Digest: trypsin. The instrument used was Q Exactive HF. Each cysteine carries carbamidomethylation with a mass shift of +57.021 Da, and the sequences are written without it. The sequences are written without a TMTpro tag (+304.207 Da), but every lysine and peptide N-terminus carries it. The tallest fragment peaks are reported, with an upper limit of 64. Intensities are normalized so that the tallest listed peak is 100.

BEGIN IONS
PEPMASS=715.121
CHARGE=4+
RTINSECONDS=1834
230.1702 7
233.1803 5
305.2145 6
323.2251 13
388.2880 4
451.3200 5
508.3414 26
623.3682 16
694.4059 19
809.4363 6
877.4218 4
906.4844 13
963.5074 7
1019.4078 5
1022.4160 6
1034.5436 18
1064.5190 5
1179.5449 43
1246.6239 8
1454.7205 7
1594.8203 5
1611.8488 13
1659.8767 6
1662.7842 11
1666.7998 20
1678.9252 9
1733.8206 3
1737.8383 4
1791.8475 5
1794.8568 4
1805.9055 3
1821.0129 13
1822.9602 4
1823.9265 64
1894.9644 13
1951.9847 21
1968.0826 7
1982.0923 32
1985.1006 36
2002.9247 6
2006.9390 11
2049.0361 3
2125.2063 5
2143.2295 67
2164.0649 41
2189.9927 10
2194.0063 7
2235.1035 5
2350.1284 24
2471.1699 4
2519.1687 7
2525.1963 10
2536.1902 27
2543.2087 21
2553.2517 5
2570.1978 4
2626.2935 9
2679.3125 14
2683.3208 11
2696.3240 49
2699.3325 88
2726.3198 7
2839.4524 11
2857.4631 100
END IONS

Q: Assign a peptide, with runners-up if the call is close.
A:
#1 ERSEEEDKPDAGPDADGK: very high

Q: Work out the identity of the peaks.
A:
y1 451.3200
y2 508.3414
y3 623.3682
y4 694.4059
y5 809.4363
y6 906.4844
y7 963.5074
y8 1034.5436
y10 1246.6239
y11 1678.9252
b6 1064.5190
b7 1179.5449
b8 1611.8488
b10 1823.9265
b11 1894.9644
b12 1951.9847
b13 2049.0361
b14 2164.0649
b15 2235.1035
b16 2350.1284
b8-NH3 1594.8203
b10-H2O 1805.9055
prec 2857.4631
whole tag 305.2145

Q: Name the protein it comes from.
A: A-kinase anchor protein 12 (Akap12, Q5QD51), residues 1464 to 1481.

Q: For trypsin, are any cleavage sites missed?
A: It contains 1, located after R2.

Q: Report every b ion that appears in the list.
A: b6, b7, b8, b10, b11, b12, b13, b14, b15 and b16.